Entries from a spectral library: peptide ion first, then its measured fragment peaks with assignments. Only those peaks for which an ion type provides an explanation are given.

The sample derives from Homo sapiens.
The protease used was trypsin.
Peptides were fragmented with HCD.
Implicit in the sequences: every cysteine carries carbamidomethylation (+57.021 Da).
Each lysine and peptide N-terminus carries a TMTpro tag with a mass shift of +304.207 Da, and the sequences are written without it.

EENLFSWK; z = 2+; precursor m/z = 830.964
-----
• 120.08[2131] <immonium F>
• 305.21[3119] <cleaved tag>
• 406.26[1462] <a1>
• 434.26[5252] <b1>
• 451.32[8181] <y1>
• 563.30[3698] <b2>
• 637.40[5995] <y2>
• 649.35[1504] <a3>
• 677.34[10000] <b3>
• 724.43[8986] <y3>
• 762.43[4660] <a4>
• 790.43[9624] <b4>
• 822.45[1154] <prec-NH3^2>
• 871.50[4914] <y4>
• 909.50[2380] <a5>
• 937.49[7924] <b5>
• 984.58[1458] <y5>
• 1006.51[2976] <b6-H2O>
• 1024.53[5295] <b6>
• 1098.63[1471] <y6>
• 1182.61[1376] <a7>
• 1192.60[1179] <b7-H2O>
• 1210.61[1073] <b7>
• 1227.67[1254] <y7>
-----
ID confidence: very high, 99%

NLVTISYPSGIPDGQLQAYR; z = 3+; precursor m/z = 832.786
-----
• 136.08[8379] <immonium Y>
• 175.12[2076] <y1>
• 185.09[1346] <int(PS)>
• 224.10[2151] <int(PSG-H2O)>
• 242.11[3154] <int(PSG)>
• 355.20[760] <int(PSGI)>
• 398.17[819] <int(PDGQ)>
• 419.26[1915] <b1>
• 504.35[755] <a2>
• 532.34[5503] <b2>
• 631.41[7554] <b3>
• 650.36[744] <y5>
• 714.45[2498] <b4-H2O>
• 732.46[4451] <b4>
• 827.53[994] <b5-H2O>
• 835.44[5542] <y7>
• 845.54[1604] <b5>
• 914.56[4851] <b6-H2O>
• 932.57[2328] <b6>
• 950.47[1194] <y8>
• 1047.52[10000] <y9>
• 1077.63[1591] <b7-H2O>
• 1401.71[2759] <y13>
• 1402.71[4646] <y13 isotope>
-----
ID confidence: very high, 99%

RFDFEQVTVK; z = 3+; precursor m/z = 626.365
-----
• 120.08[2088] <immonium F>
• 305.22[2199] <cleaved tag>
• 362.21[2767] <b3^2>
• 451.32[10000] <y1>
• 500.26[1441] <b5^2>
• 550.39[2458] <y2>
• 564.30[2815] <b6^2>
• 651.44[2626] <y3>
• 706.38[1522] <b3-NH3>
-----
ID confidence: very high, 99%

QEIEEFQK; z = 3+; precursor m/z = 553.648
-----
• 120.08[10000] <immonium F>
• 241.08[1055] <int(EE-H2O)>
• 243.13[310] <int(EI)>
• 259.09[956] <int(EE)>
• 276.13[369] <int(FQ)>
• 281.68[673] <y2-NH3^2>
• 305.22[1864] <cleaved tag>
• 405.28[418] <a1>
• 433.27[2837] <b1>
• 451.32[6807] <y1>
• 534.32[1194] <a2>
• 561.36[626] <y2-H2O>
• 562.31[8716] <b2>
• 579.38[2825] <y2>
• 647.41[1016] <a3>
• 675.40[3840] <b3>
• 726.45[1254] <y3>
• 776.45[527] <a4>
• 804.44[4089] <b4>
• 855.49[411] <y4>
• 905.49[1064] <a5>
• 933.48[3096] <b5>
-----
ID confidence: very high, 99%